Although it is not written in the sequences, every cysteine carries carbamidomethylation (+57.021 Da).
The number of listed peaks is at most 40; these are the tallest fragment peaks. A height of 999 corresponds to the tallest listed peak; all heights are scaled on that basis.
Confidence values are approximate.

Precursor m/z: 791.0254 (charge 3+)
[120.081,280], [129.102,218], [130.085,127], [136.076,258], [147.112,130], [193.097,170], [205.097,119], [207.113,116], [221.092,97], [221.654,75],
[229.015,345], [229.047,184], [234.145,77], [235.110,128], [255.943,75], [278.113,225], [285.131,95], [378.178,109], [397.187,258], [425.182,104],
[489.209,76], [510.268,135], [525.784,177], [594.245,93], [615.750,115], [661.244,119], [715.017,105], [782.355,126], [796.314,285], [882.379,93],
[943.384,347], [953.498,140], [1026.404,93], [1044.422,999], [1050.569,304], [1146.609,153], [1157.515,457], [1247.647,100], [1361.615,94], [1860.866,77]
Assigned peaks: 120.081 = imm. F; 129.102 = y1-H2O; 130.085 = y1-NH3; 136.076 = imm. Y; 147.112 = y1; 234.145 = y2; 525.784 = y9(2+); 882.379 = b14(2+); 953.498 = y8; 1050.569 = y9
Best candidate: YSEHFSIHCCPPFTFLNSK
Confidence in the match: probable, 90%
Formula: C108H151N27O30S2
Calculated monoisotopic mass: 2370.0562 Da
Mass error: -0.8 ppm
Intensity explained: 25%
Protein: Myelin-associated oligodendrocyte basic protein (MOBP, Q13875)
Protein's organism: Homo sapiens
Order not shown by the fragments: Y1-C10, P12-T14, F15-N17
Further peaks fit a co-eluting peptide: GYGFITFSDSECAK, charge 2, m/z 791.35; its peaks: 221.092 = b2; 278.113 = b3; 378.178 = y3; 425.182 = b4; 796.314 = y7; 943.384 = y8; 1157.515 = y10

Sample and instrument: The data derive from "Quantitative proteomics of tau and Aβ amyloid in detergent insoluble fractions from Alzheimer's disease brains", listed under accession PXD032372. Sample from Homo sapiens. Recorded for this sample: material: frontal cortex; clinical group: Alzheimer's disease. Digestion was done with trypsin. Instrument = Orbitrap Eclipse; fragmentation = HCD.